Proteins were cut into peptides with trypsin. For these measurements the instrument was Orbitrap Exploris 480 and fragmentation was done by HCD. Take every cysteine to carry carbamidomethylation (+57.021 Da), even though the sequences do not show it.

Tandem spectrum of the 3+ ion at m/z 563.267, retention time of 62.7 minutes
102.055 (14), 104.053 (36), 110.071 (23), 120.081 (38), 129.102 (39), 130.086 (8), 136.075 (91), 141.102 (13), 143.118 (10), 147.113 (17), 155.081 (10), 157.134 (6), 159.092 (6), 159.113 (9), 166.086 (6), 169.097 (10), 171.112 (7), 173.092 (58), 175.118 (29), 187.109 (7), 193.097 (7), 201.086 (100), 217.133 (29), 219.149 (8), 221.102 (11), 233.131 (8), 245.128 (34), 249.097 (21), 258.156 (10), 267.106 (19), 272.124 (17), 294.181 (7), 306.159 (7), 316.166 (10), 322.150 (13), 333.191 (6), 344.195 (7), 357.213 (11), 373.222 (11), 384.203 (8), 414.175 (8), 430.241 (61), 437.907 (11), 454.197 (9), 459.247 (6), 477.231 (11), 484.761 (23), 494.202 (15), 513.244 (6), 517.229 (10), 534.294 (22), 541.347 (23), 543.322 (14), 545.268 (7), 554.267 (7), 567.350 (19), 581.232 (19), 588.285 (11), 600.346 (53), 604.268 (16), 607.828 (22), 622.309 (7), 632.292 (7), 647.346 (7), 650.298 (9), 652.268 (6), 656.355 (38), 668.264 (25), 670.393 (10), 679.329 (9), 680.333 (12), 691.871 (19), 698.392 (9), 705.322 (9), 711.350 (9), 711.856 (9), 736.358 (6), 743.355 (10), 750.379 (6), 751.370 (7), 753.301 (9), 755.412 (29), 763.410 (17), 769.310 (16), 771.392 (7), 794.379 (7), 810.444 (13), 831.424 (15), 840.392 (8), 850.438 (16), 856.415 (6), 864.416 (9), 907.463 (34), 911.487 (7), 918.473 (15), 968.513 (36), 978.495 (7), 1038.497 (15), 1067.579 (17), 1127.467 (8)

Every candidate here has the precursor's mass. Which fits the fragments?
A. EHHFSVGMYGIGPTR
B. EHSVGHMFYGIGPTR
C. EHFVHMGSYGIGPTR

Candidate C.

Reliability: 90%
Peak assignments: [(102.055, "a1"), (104.053, "M immonium"), (110.071, "H immonium"), (120.081, "F immonium"), (136.075, "Y immonium"), (175.118, "y1"), (249.097, "b2-H2O"), (258.156, "y2-H2O"), (267.106, "b2"), (373.222, "y3"), (384.203, "HFV internal"), (414.175, "b3"), (430.241, "y4"), (454.197, "b8-H2O(2+)"), (513.244, "b4"), (543.322, "y5"), (588.285, "y11(2+)"), (600.346, "y6"), (622.309, "a5"), (632.292, "b5-H2O"), (650.298, "b5"), (711.350, "y13(2+)"), (711.856, "y13(2+)+i"), (763.410, "y7"), (850.438, "y8"), (907.463, "y9"), (1038.497, "y10"), (1127.467, "b10-H2O")]